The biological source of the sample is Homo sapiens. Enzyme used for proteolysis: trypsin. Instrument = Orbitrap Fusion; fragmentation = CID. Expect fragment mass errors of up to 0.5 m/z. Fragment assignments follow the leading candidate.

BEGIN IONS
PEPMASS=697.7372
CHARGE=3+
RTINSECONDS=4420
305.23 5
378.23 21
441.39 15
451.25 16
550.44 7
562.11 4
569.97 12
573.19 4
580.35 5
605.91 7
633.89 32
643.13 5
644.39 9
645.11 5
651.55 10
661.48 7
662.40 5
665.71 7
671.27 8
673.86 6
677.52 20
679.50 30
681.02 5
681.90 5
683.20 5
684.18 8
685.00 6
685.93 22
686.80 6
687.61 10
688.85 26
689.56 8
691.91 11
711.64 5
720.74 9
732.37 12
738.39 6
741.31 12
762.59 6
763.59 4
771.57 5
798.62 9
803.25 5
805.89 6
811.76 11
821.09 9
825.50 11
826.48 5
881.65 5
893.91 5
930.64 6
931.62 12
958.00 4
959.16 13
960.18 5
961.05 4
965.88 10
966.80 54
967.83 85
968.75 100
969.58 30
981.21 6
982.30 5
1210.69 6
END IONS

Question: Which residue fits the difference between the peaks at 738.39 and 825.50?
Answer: For a gap of 87.11, the match is serine (S), with residue mass 87.03.

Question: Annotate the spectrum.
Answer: 633.89 b6^2, 677.52 b7^2, 451.25 y1, 441.39 b3^2, 569.97 b5^2, 691.91 prec-H2O^3, 825.50 y5, 651.55 y3, 720.74 b8^2, 821.09 b10^2, 605.91 y8^2, 550.44 y2, 738.39 y4, 1210.69 y8, 881.65 b3, 826.48 y5 isotope, 771.57 b9^2

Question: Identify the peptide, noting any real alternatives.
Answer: (tmtpro)-K(tmtpro)GSPC(cam)QSSTVK(tmtpro)
Confidence in the match: 0.99

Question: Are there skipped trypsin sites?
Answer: The count is 1, after K1.

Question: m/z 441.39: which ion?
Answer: At m/z 441.39: b3^2, corresponding to the first 3 residues (KGS), charge 2+.

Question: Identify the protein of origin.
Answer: Unconventional myosin-IXa (MYO9A, B2RTY4), residues 1608 to 1618.

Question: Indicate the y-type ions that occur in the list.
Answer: y1, y2, y3, y4, y5 and y8.